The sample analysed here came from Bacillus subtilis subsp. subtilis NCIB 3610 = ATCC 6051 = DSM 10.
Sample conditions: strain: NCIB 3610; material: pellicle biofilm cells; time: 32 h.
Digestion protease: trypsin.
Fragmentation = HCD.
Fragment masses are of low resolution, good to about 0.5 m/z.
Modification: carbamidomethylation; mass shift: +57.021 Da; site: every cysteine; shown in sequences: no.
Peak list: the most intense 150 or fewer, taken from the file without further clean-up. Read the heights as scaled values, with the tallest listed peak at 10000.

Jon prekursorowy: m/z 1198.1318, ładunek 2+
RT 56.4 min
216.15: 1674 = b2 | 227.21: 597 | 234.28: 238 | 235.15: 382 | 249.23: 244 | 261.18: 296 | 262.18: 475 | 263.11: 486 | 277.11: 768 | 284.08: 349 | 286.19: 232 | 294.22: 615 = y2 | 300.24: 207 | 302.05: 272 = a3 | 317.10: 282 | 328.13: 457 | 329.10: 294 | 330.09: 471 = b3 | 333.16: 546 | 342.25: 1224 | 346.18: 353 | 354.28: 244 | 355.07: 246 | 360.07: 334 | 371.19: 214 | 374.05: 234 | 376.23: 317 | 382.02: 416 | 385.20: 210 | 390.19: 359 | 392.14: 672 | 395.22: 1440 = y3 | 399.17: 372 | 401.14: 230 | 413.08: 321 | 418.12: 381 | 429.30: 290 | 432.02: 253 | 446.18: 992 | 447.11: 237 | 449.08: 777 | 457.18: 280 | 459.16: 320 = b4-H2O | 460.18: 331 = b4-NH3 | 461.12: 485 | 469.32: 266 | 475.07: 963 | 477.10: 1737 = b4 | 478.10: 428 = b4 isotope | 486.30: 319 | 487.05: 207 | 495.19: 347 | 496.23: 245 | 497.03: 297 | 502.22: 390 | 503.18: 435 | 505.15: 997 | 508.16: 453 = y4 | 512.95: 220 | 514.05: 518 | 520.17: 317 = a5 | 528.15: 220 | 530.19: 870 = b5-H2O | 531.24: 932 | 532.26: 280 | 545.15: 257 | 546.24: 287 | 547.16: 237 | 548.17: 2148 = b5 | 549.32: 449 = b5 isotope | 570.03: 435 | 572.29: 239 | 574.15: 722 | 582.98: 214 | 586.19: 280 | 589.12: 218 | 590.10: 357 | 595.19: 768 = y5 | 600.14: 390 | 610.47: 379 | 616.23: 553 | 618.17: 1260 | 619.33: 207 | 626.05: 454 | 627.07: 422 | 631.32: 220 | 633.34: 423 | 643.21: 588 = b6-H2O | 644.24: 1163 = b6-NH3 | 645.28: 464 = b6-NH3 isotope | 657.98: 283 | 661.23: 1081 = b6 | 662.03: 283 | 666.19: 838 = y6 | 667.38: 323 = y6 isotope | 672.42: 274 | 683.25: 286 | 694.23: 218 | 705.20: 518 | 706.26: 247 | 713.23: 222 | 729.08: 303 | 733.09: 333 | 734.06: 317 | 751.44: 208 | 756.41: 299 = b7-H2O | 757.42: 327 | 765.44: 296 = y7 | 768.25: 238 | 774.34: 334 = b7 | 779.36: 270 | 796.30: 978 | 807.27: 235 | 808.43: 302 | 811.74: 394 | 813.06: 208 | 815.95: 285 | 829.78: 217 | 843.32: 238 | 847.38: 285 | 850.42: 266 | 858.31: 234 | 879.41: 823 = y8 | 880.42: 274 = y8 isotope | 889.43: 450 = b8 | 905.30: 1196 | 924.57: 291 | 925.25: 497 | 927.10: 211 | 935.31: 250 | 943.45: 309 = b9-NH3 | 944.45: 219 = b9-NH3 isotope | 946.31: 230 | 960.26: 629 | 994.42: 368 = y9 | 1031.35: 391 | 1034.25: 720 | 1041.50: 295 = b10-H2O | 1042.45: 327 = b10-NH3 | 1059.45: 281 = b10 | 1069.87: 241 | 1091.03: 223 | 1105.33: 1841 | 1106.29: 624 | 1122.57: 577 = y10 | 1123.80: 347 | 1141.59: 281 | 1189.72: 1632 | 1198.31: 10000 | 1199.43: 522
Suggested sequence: NTNFAIIDAVVDKDNVASITFK (confidence 99%)
Theoretical neutral mass: 2394.2431 Da
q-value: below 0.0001
Source protein: ABC transporter guanosine-binding protein NupN (nupN, O05252)
Order not shown by the fragments: N1-T2, A9-V10, V11-D12, F21-K22